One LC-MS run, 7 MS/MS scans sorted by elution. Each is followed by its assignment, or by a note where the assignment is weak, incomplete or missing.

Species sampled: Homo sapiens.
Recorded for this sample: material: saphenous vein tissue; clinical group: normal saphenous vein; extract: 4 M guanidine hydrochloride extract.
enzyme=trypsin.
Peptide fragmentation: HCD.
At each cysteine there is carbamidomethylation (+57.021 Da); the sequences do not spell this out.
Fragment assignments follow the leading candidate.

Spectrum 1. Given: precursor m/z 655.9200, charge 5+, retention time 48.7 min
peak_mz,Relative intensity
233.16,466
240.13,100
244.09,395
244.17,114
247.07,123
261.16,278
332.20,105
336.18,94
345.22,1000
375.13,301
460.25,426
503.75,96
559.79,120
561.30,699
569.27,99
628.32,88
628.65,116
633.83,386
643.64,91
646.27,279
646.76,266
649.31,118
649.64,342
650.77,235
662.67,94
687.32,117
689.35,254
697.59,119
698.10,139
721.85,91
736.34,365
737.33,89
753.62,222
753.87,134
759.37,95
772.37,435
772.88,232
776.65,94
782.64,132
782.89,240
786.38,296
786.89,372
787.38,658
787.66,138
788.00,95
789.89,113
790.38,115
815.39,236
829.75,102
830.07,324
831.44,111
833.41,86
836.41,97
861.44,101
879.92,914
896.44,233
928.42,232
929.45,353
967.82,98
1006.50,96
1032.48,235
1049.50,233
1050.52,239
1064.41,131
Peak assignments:
345.22,y3 +GLR
460.25,y4 +D
561.30,y5 +T
689.35,y6 +Q
831.44,y8 +AA
772.37,y14^2+
879.92,y17^2+ +GGT
929.45,y18^2+ +V
662.67,y19^3+ +K
829.75,y23^3+
247.07,b2 +MD
375.13,b3 +Q
787.38,b14^2+
815.39,b22^3+
336.18,y6-18^2+
Best candidate: MDQITAQKEEDKVGGTPSREQDAAQTDGLR picked at isotope +1 (prob. 0.90)

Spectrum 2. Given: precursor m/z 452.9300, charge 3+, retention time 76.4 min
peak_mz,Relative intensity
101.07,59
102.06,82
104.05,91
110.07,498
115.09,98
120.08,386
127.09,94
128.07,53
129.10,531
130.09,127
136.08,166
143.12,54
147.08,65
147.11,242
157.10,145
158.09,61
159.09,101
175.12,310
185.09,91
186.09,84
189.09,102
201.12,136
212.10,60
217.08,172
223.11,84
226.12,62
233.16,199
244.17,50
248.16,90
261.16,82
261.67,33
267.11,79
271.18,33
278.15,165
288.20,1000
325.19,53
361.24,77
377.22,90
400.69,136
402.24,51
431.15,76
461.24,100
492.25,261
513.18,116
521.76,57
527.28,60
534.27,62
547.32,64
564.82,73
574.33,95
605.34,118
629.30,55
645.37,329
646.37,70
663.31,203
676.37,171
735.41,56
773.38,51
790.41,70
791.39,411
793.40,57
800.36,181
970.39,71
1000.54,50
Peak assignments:
147.11,y1 +K
278.15,y2 +M
377.22,y3 +V
492.25,y4 +D
605.34,y5 +L
676.37,y6 +A
790.41,y7 +N
1000.54,y9 +PL
564.82,y10^2+ +K
129.10,y1-18
130.09,y1-17
773.38,y7-17
212.10,b2-17
735.41,b7-17
104.05,imm M
Best candidate: [Carbamyl]-GKKPLNALDVMK (prob. 0.90)

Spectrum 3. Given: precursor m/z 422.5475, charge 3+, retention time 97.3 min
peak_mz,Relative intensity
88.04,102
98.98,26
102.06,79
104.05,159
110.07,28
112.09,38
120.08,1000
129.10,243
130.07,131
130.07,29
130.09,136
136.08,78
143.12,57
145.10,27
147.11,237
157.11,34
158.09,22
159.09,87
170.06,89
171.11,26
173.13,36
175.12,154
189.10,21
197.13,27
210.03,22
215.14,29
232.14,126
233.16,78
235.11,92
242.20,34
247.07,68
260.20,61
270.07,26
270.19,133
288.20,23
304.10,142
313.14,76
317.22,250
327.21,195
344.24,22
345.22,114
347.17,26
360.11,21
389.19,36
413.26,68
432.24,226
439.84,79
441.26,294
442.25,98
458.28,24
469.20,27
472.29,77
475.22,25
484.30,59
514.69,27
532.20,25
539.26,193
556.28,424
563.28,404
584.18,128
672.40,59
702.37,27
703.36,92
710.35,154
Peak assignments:
147.11,y1 +K
260.20,y2 +L
317.22,y3 +G
432.24,y4 +D
563.28,y5 +M
710.35,y6 +F
270.19,b2 +RI
327.21,b3 +G
441.26,b4 +N
556.28,b5 +N[Deamidated]
703.36,b6 +F
129.10,y1-18
130.09,y1-17
347.17,y6-17^2+
539.26,b5-17
242.20,a2
413.26,a4
143.12,internal IG-28
171.11,internal IG
247.07,internal MD
304.10,internal MDG
88.04,imm D
104.05,imm M
112.09,imm R-17
120.08,imm F
Best candidate: RIGNN[Deamidated]FMDGLK (prob. 0.75); or RIGN[Deamidated]NFMDGLK (prob. 0.20)

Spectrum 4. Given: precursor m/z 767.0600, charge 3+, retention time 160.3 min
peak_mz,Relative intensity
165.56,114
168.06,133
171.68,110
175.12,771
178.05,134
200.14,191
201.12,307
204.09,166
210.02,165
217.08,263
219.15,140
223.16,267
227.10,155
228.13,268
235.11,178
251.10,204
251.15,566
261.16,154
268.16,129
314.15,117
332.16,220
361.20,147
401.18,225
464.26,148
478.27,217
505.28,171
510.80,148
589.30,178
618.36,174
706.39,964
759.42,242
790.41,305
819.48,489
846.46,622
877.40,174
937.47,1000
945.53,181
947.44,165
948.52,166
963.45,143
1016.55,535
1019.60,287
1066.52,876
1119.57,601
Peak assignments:
175.12,y1 +R
505.28,y4 +SKD
618.36,y5 +I
790.41,y7 +GD
937.47,y8 +F
1066.52,y9 +E
251.15,b2 +HL
478.27,b4 +QV
706.39,b6 +LD
819.48,b7 +I
948.52,b8 +E
1119.57,b10 +GN
361.20,b3-18
223.16,a2
200.14,internal QV-28
201.12,internal IS
228.13,internal QV
Best candidate: HLQVLDIEGNLEFGDISKDR picked at isotope +1 (prob. 0.85)

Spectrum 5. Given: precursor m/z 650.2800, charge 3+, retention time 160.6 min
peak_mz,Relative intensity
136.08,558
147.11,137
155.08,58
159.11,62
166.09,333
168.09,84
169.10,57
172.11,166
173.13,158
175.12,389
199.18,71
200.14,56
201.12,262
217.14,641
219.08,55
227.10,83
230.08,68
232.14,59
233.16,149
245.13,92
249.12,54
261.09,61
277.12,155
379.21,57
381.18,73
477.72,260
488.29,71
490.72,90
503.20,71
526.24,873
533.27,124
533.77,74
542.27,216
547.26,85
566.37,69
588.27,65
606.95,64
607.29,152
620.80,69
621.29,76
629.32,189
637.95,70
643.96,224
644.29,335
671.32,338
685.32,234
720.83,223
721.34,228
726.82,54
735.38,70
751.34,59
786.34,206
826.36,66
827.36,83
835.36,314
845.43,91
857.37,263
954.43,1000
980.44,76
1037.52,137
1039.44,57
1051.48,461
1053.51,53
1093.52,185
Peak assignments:
175.12,y1 +R
232.14,y2 +G
379.21,y3 +F
542.27,y4 +Y
671.32,y5 +E
786.34,y6 +D
857.37,y7 +A
954.43,y8 +P
477.72,y8^2+
1051.48,y9 +P
526.24,y9^2+
245.13,b2 +ML
217.14,a2
169.10,internal PA
261.09,internal ME
381.18,internal PPAD
136.08,imm Y
Best candidate: MLYDMENPPADEYFGR picked at isotope +1 (prob. 0.90)

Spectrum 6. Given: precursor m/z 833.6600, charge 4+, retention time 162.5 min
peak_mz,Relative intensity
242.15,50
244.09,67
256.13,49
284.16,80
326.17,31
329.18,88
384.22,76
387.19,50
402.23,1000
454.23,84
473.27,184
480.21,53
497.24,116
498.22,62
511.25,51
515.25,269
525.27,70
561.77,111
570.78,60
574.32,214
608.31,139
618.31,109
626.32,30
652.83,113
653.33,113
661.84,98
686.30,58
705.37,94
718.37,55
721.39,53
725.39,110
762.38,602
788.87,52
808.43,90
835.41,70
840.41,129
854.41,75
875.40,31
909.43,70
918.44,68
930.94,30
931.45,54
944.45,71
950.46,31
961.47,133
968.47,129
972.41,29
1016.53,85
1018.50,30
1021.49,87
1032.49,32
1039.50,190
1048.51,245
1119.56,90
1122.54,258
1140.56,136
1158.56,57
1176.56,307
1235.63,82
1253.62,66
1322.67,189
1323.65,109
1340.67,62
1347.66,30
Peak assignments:
402.23,y4
473.27,y5 +A
574.32,y6 +T
705.37,y7 +M
762.38,y8 +G
961.47,y10 +QA
1048.51,y11 +S
1119.56,y12 +A
1176.56,y13 +G
1347.66,y14 +K[Carbamyl]
387.19,b4
515.25,b5 +Q
725.39,b7 +PL
840.41,b8 +D
968.47,b9 +Q
1039.50,b10 +A
1140.56,b11 +T
1253.62,b12 +I
1340.67,b13 +S
384.22,y4-18
944.45,y10-17
1158.56,y13-18
930.94,y19-18^2+
931.45,y19-17^2+
497.24,b5-18
498.22,b5-17
950.46,b9-18
1021.49,b10-18
1122.54,b11-18
1235.63,b12-18
1322.67,b13-18
1323.65,b13-17
242.15,internal LQ
244.09,internal DQ
256.13,internal PGT
326.17,internal PLD
329.18,internal SLQ
454.23,internal DQPL
525.27,internal PLDQA
Best candidate: LGTDQPLDQATISLQMGTNK[Carbamyl]GASQAGMTAPGTK (prob. 0.99)

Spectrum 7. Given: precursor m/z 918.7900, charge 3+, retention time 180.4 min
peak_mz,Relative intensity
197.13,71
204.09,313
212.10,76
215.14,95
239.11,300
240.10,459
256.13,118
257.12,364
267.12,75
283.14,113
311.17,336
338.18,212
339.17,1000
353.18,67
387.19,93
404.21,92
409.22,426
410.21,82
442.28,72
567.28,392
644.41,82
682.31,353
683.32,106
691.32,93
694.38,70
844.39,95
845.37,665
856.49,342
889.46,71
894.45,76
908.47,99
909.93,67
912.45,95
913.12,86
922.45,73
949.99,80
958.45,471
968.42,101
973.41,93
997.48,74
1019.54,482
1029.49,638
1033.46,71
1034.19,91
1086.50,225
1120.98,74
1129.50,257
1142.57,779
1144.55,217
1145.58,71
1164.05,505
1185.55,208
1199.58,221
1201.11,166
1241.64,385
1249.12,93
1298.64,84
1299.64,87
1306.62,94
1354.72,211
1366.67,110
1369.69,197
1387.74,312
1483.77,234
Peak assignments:
404.21,y3 +QEK
567.28,y4 +Y
682.31,y5 +D
845.37,y6 +Y
958.45,y7 +L
1029.49,y8 +A
1142.57,y9 +L
1241.64,y10 +V
1354.72,y11 +L
1483.77,y12 +E
949.99,y16^2+
1164.05,y20^2+
1199.58,y21^2+ +A
1249.12,y22^2+ +V
257.12,b2 +QQ
387.19,y3-17
239.11,b2-18
240.10,b2-17
338.18,b3-18
339.17,b3-17
409.22,b4-18
410.21,b4-17
691.32,b13-18^2+
889.46,b17-18^2+
912.45,parent-18^3+
Best candidate: QQVAPTDDETGKELVLALYDYQEK picked at isotope +1 (prob. 0.90)